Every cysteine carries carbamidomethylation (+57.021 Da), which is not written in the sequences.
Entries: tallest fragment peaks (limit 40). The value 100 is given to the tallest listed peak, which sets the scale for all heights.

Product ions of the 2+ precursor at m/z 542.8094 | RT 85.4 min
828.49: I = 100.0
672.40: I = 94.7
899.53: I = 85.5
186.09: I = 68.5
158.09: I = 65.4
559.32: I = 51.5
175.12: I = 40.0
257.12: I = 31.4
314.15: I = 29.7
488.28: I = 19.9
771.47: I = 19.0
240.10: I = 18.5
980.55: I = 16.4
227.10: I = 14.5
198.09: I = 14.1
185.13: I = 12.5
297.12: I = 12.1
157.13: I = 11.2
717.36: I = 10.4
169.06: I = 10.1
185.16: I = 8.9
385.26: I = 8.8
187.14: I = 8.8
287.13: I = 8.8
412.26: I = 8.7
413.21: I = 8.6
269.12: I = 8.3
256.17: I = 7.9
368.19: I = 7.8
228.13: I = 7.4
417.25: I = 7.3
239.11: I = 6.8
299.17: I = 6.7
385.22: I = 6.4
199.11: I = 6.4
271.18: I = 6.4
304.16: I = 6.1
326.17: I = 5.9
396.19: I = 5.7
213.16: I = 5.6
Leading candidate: NAAGVIAAIER
Assignment confidence: 99%
Modified residues: none
Theoretical neutral mass: 1083.6037 Da
Residues the ladder does not order: N1-A2
Peaks accounted for: 157.13 [IA-CO internal] | 158.09 [a2] | 169.06 [b2-NH3] | 175.12 [y1] | 185.13 [IA internal] | 185.16 [VI-CO internal] | 186.09 [b2] | 213.16 [VI internal] | 228.13 [AGV internal] | 239.11 [b3-H2O] | 240.10 [b3-NH3] | 256.17 [IAA internal] | 257.12 [b3] | 287.13 [y2-NH3] | 297.12 [b4-NH3] | 299.17 [AAGV internal] | 304.16 [y2] | 314.15 [b4] | 396.19 [b5-NH3] | 413.21 [b5] | 417.25 [y3] | 488.28 [y4] | 559.32 [y5] | 672.40 [y6] | 771.47 [y7] | 828.49 [y8] | 899.53 [y9]

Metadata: Organisms in this study: Alteromonas macleodii and Ruegeria pomeroyi DSS-3. Sample conditions: strain: DSS-3; material: cells; medium: acetate. The peptides result from digestion with trypsin. Spectrometer: Orbitrap Fusion.